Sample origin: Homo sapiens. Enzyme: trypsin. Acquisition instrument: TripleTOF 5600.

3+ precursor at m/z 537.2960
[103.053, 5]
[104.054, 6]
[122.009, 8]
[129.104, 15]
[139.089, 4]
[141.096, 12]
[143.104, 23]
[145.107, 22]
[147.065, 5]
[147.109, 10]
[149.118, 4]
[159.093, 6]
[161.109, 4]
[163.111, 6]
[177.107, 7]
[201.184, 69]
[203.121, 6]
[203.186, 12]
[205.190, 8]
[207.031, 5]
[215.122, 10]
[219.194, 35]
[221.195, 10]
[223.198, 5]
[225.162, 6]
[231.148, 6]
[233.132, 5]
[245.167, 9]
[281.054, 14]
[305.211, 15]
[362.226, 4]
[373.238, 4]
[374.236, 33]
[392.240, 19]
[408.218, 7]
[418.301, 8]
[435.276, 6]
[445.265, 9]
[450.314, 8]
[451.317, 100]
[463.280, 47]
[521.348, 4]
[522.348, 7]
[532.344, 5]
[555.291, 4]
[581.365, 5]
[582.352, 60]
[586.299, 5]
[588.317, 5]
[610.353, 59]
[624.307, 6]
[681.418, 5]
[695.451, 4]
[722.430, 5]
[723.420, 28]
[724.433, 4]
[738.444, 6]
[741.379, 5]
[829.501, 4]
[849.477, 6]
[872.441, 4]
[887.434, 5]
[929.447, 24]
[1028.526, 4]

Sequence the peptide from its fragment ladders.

The precursor is at m/z 537.2960, its charge is 3+, and its neutral mass is 1608.866 Da.

We read the y series from the C-terminus, starting from water plus a proton (19.018):
y1 451.317: +432.299 = K(+304.21)
y2 582.352: +131.035 = M
y3 681.418: +99.066 = V
y4 738.444: +57.026 = G
y5 887.434: +148.990 = C(+45.99)
Going from the last y ion to the whole peptide (MH+): 722.44 = a gap, left open

b series, N-terminal end first, starting from the mass of a proton (1.007):
b1 392.240: +391.233 = S with the terminal +304.21
b2 463.280: +71.040 = A
b3 610.353: +147.073 = F
b4 723.420: +113.067 = L/I
b6 929.447: +206.027 = a gap that could be C(+45.99) + G
b7 1028.526: +99.079 = V
From the final b ion to the whole peptide (MH+ minus water): 563.34 = a gap that could be K(+304.21) + M

The matching sequence is [iTRAQ8plex]-SAFLC[Methylthio]GVMK[iTRAQ8plex], which has a calculated mass of 1608.865 Da. The steps do not tell L from I, so the letters chosen there are not shown by the ladders.

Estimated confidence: 99%
Assigned peaks:
104.054 → imm M
305.211 → intact tag
392.240 → b1
435.276 → a2
445.265 → b2-H2O
451.317 → y1
463.280 → b2
582.352 → y2
610.353 → b3
681.418 → y3
723.420 → b4
738.444 → y4
872.441 → b5
887.434 → y5
929.447 → b6
1028.526 → b7